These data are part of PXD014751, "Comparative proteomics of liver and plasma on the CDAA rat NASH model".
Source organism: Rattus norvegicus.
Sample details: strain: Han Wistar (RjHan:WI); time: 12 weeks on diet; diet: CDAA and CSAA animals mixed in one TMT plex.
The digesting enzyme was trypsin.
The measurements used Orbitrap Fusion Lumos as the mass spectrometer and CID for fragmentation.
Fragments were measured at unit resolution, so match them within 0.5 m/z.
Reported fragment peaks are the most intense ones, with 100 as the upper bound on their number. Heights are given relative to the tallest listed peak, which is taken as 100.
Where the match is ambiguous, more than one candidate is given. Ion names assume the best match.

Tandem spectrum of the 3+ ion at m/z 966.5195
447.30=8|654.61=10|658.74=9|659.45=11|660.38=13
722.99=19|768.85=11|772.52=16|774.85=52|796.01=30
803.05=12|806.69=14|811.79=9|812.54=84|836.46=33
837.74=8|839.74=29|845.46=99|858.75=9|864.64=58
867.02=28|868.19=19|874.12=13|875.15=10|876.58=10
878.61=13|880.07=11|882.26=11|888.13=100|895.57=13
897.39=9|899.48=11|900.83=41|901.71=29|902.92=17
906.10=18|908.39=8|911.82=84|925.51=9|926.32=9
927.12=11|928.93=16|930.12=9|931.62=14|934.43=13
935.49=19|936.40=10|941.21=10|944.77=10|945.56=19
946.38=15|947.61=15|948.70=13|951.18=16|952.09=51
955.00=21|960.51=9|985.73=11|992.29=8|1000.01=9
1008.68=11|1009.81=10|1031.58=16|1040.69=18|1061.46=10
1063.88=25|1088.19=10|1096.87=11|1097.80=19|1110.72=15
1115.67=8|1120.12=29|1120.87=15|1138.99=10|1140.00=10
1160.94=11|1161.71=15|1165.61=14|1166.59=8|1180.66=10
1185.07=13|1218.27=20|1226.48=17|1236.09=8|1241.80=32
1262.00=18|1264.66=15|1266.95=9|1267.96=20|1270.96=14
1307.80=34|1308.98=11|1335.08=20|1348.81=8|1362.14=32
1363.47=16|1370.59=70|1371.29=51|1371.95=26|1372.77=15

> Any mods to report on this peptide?
Yes (a TMT 6/10/11-plex tag on the N-terminus and a TMT 6/10/11-plex tag on K21).

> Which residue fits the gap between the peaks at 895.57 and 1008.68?
Subtraction gives 113.11, which matches the residue mass of leucine or isoleucine (L/I) (113.08).

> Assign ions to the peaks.
y2 +AK(tmt): 447.30
y6: 895.57
y7 +L: 1008.68
y10 +PTT: 1307.80
y10++: 654.61
y14++: 867.02
y15++ +E: 931.62
y17++ +YT: 1063.88
y18++ +L: 1120.12
y20++ +NE: 1241.80
b3 +(tmt)-WNE: 659.45
b4 +L: 772.52
b5 +Y: 935.49
b7 +TE: 1165.61
b8 +V: 1264.66
b11++ +LGR: 796.01
b14++ +PTT: 945.56
b18++: 1160.94
b5 13C: 936.40
b7 13C: 1166.59
y10 13C: 1308.98

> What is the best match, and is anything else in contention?
1) (tmt)-WNELYTEVLGRPTTLSETMAK(tmt) - confident, 99%

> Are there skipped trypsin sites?
It has none.